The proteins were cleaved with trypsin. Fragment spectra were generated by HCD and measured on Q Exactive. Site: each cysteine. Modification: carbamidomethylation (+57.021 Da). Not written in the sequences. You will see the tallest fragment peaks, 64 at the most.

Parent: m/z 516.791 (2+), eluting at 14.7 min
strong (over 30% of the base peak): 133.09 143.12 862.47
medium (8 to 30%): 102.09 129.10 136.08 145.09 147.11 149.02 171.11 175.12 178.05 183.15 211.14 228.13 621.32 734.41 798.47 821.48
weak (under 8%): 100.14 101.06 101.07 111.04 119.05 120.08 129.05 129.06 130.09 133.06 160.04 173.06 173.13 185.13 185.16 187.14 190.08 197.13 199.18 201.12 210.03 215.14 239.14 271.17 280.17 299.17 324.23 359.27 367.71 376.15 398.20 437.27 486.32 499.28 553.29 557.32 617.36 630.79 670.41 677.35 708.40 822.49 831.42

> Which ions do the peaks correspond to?
147.11,y1
359.27,y3
621.32,y5
734.41,y6
367.71,y6 2+
862.47,y8
171.11,b2
228.13,b3
299.17,b4
129.10,y1-H2O
130.09,y1-NH3
557.32,y5-CH4SO
798.47,y8-CH4SO
143.12,a2
271.17,a4
376.15,int IM[+15.9949]D

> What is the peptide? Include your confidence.
GLGAIM[+15.9949]DLVK - 0.99